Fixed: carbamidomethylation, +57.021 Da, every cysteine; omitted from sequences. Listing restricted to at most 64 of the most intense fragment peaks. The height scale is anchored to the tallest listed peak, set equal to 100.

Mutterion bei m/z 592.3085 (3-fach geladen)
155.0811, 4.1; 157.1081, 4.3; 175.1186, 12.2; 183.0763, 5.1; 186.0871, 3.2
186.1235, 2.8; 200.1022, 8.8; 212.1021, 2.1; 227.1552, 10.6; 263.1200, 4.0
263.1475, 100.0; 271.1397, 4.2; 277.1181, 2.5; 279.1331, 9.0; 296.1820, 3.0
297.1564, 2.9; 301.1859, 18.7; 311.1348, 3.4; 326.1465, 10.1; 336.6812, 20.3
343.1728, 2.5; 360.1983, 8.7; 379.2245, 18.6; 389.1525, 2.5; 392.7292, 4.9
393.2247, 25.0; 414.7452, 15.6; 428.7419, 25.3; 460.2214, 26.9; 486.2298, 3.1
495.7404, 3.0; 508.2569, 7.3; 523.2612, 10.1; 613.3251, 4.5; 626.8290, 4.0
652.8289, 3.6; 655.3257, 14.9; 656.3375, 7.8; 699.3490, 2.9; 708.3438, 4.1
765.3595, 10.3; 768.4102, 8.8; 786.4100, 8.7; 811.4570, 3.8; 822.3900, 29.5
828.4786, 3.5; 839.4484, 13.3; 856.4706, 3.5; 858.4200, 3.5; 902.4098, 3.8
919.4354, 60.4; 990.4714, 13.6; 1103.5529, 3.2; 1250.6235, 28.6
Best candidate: unknown

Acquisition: The protease here was trypsin. Spectra were acquired on Q Exactive HF.